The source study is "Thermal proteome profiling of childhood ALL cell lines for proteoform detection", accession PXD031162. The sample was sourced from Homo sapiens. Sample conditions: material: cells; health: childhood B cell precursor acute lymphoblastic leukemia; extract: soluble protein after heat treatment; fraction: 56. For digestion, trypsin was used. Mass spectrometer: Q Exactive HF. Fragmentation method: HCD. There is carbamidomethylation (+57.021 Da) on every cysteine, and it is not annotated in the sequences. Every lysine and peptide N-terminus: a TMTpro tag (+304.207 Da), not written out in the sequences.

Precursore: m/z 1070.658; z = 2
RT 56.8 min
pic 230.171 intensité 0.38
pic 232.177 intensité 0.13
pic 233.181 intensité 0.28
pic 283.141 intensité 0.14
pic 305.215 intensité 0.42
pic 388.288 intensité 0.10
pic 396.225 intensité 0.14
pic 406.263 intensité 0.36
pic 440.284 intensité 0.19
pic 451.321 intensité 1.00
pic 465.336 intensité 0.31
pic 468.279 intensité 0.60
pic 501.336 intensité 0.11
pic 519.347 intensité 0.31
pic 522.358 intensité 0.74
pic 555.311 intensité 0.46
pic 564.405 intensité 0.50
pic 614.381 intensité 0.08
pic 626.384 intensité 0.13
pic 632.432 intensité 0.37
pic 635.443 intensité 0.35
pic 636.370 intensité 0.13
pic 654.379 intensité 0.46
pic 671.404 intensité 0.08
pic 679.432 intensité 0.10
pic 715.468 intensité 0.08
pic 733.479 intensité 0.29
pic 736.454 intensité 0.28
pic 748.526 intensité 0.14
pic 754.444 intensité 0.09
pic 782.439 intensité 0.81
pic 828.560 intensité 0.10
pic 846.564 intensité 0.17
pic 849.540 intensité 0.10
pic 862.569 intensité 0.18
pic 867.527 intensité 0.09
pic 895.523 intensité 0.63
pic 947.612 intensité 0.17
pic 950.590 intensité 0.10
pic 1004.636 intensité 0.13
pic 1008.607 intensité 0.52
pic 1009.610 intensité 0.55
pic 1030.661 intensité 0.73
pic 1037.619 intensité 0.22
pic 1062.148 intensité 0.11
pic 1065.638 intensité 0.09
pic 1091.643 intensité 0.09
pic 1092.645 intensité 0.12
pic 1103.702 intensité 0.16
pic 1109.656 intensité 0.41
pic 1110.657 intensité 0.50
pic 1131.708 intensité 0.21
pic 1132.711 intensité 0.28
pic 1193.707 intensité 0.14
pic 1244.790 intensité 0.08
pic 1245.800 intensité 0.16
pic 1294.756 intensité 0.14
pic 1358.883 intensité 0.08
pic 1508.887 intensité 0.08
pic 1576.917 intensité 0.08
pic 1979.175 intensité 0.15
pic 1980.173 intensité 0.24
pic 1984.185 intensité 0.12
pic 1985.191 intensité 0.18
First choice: unassigned